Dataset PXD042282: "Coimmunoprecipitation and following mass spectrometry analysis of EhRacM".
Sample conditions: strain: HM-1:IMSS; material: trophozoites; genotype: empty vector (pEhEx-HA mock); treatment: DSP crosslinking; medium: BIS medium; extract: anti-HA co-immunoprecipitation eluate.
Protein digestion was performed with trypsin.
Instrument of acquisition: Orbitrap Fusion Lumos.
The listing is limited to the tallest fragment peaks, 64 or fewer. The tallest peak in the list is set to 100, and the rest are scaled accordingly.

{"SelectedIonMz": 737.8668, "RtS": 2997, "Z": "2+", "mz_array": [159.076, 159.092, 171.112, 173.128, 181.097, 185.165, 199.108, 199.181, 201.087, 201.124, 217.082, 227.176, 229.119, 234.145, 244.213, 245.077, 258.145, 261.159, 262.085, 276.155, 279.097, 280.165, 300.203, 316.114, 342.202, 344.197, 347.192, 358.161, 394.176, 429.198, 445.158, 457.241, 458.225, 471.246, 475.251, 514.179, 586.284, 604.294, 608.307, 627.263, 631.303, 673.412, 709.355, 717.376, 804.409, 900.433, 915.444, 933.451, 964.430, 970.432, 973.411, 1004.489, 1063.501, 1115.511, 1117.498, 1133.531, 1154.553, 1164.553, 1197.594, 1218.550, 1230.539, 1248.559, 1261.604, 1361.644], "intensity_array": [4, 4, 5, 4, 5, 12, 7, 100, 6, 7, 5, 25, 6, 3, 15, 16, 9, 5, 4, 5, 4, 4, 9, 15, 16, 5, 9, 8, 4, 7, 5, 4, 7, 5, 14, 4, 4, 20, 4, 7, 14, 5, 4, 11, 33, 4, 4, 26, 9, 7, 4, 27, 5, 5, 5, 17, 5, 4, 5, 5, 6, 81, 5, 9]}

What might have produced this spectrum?
IIDEAESIEQAEK
ID confidence: 99%

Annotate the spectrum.
ion	m/z
int(SI-CO)	173.128
a(2)	199.181
int(EA)	201.087
int(SI)	201.124
int(ES)	217.082
b(2)	227.176
int(ID)	229.119
int(DE)	245.077
y(2)-H2O	258.145
y(2)	276.155
int(DEA)	316.114
b(3)	342.202
y(3)	347.192
int(IDE)	358.161
int(IDEA)	429.198
int(DEAE)	445.158
y(4)-H2O	457.241
y(4)-NH3	458.225
b(4)	471.246
y(4)	475.251
y(5)-H2O	586.284
y(5)	604.294
y(6)	717.376
y(7)	804.409
y(8)-H2O	915.444
y(8)	933.451
y(9)	1004.489
y(10)-H2O	1115.511
y(10)	1133.531
y(11)-H2O	1230.539
y(11)	1248.559
y(12)	1361.644

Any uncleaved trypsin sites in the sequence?
Missed cleavages: none.

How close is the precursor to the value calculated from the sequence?
Expected m/z 737.8672; deviation -0.6 ppm.